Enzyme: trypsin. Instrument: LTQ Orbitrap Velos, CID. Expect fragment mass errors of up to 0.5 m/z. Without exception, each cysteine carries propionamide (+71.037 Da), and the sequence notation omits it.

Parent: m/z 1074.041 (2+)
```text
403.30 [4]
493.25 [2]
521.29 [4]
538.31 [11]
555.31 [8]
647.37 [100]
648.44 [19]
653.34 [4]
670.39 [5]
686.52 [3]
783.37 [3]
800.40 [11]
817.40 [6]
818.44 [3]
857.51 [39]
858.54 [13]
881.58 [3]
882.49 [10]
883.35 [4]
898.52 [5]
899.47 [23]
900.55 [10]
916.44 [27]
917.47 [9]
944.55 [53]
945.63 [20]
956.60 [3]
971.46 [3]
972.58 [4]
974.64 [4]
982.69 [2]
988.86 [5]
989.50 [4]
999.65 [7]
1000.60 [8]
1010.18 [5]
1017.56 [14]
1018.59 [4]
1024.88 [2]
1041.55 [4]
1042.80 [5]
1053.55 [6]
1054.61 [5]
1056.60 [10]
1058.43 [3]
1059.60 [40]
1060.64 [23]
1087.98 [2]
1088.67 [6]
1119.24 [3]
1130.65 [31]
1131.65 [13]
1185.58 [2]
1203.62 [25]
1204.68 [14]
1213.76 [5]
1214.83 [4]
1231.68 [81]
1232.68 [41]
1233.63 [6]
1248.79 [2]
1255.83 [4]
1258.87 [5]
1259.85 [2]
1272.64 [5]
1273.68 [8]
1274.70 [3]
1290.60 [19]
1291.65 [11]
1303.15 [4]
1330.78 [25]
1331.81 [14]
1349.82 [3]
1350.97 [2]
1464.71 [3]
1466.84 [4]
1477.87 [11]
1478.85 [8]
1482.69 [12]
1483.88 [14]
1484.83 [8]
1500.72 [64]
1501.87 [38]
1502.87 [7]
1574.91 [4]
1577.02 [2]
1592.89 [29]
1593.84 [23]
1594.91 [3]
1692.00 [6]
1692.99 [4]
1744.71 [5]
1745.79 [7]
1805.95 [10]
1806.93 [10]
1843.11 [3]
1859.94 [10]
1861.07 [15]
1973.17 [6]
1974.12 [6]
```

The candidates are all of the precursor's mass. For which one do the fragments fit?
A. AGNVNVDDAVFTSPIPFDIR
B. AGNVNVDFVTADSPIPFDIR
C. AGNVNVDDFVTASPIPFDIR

Answer: B (AGNVNVDFVTADSPIPFDIR). Counting the matched b and y ions gives 18 for A, 25 for B and 17 for C.

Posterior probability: 0.99
Marked peaks: y3 = 403.30, b6-NH3 = 538.31, b6 = 555.31, y5 = 647.37, y5 13C = 648.44, b7-NH3 = 653.34, b7 = 670.39, b8-NH3 = 800.40, b8 = 817.40, b8 13C = 818.44, y7 = 857.51, y7 13C = 858.54, b9-H2O = 898.52, b9-NH3 = 899.47, b9-NH3 13C = 900.55, b9 = 916.44, b9 13C = 917.47, y8 = 944.55, y8 13C = 945.63, a10 = 989.50, b10-H2O = 999.65, b10-NH3 = 1000.60, y18++ = 1010.18, b10 = 1017.56, b10 13C = 1018.59, y9-H2O = 1041.55, y9 = 1059.60, y9 13C = 1060.64, b11 = 1088.67, y10 = 1130.65, y10 13C = 1131.65, b12-H2O = 1185.58, b12 = 1203.62, b12 13C = 1204.68, y11-H2O = 1213.76, y11-H2O 13C = 1214.83, y11 = 1231.68, y11 13C = 1232.68, b13-H2O = 1272.64, b13-NH3 = 1273.68, b13-NH3 13C = 1274.70, b13 = 1290.60, b13 13C = 1291.65, y12 = 1330.78, y12 13C = 1331.81, y13 = 1477.87, y13 13C = 1478.85, b15-H2O = 1482.69, b15 = 1500.72, b15 13C = 1501.87, y14-H2O = 1574.91, y14 = 1592.89, y14 13C = 1593.84, y15 = 1692.00, y15 13C = 1692.99, y16 = 1805.95, y16 13C = 1806.93, b18 = 1859.94